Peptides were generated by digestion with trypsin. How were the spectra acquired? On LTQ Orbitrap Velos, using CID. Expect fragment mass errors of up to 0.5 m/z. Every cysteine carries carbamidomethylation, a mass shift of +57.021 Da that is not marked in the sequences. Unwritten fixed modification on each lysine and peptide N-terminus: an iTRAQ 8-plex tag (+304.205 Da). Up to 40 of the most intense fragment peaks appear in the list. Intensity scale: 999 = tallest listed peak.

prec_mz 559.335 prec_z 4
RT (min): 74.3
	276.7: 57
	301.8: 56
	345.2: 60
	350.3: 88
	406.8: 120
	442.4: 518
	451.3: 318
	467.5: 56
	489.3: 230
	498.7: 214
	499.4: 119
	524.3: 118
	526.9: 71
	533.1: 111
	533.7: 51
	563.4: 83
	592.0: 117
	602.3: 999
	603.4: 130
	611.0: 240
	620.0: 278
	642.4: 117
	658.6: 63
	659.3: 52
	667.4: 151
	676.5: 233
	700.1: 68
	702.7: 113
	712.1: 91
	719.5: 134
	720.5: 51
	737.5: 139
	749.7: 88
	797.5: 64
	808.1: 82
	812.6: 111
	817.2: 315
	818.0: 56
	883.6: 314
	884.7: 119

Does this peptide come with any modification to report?
Modifications to report: none.

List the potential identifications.
ALLPLALEGTDVGQTK
Match confidence: 0.99

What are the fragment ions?
602.3  b3
442.4  b6++
451.3  y1
817.2  y13++
883.6  b6
620.0  y9++
611.0  y9-H2O++
676.5  y10++
489.3  b2
667.4  y10-H2O++
737.5  y4
719.5  y4-H2O
603.4  b3 isotope
406.8  b5++
884.7  b6 isotope
592.0  b9++
642.4  b10++
812.6  b5
712.1  y11++
350.3  b4++
749.7  b12++
563.4  b8++
808.1  y13-H2O++
526.9  y7++
700.1  b11++
276.7  y2++
301.8  b3++

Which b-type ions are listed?
b2, b3, b4, b5, b6, b8, b9, b10, b11 and b12.

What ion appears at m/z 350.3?
m/z 350.3 = b4++; the first 4 residues (ALLP), charge 2+.

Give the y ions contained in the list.
y1, y2, y4, y7, y9, y10, y11 and y13.